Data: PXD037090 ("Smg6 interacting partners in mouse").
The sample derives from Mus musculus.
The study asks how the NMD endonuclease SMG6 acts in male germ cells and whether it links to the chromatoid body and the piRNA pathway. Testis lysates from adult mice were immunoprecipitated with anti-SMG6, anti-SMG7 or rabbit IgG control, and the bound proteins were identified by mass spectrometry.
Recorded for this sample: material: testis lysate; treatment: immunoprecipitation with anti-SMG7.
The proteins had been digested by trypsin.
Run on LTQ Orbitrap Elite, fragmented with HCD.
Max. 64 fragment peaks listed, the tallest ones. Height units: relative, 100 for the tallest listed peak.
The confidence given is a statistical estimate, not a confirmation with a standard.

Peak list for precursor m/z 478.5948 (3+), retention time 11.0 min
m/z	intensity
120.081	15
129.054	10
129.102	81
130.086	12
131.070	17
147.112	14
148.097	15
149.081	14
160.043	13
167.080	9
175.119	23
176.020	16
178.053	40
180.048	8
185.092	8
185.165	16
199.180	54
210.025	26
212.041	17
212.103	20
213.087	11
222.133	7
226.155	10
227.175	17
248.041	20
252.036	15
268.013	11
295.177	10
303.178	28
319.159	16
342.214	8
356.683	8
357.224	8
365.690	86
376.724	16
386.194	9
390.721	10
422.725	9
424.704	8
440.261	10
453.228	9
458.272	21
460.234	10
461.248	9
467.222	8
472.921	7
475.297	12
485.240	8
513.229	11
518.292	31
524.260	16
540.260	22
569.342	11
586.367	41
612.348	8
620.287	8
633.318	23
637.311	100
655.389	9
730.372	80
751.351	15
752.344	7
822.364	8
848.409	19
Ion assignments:
175.12  y1 +R
453.23  y3 +FM
540.26  y4 +S
637.31  y5 +P
319.16  y5(2+)
751.35  y6 +N
848.41  y7 +P
424.70  y7(2+)
357.22  b3 +RTV
458.27  b4 +T
586.37  b5 +K
342.21  b6(2+) +P
620.29  y5-NH3
440.26  b4-H2O
569.34  b5-NH3
390.72  b7-NH3(2+)
472.92  parent-NH3(3+)
120.08  Imm-F
Rank 1: RTVTKPNPSFMR
Reliability: 99%
Molecular formula: C62H104N20O17S; Calculated monoisotopic mass: 1432.7609 Da; Precursor error: +1.2 ppm; Share of listed intensity explained: 28%; Bond coverage: 8 of 11; Measured neutral mass: 1432.763 Da